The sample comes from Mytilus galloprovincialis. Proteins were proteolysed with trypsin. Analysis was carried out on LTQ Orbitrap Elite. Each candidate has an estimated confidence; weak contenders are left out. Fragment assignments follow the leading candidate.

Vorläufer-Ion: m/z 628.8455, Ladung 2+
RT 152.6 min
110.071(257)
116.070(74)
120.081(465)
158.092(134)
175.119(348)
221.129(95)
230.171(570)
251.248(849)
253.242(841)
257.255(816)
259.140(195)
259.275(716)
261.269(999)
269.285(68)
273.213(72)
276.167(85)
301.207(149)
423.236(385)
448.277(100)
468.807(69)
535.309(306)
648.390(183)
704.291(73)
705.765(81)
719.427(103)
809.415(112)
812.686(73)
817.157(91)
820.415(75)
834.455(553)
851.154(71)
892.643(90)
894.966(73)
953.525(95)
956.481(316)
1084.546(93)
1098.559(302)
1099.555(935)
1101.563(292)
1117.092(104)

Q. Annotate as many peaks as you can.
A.
  175.119 y1
  276.167 y2
  423.236 y3
  809.415 y7
  956.481 y8
  301.207 b1
  448.277 b2
  535.309 b3
  648.390 b4
  719.427 b5
  834.455 b6
  158.092 y1-NH3
  259.140 y2-NH3
  273.213 a1
  120.081 Imm-F
  230.171 cleaved tag

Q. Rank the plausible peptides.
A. (+229.16)-AFSLADFTR
Confidence: 99%

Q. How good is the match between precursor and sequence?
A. The expected m/z is 628.8455, making the error +0.1 ppm.

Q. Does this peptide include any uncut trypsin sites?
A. None present.

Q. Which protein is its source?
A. Uncharacterized protein (MGAL_10B067398, A0A8B6BJD9), residues 85 to 93.

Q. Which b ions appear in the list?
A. b1, b2, b3, b4, b5 and b6.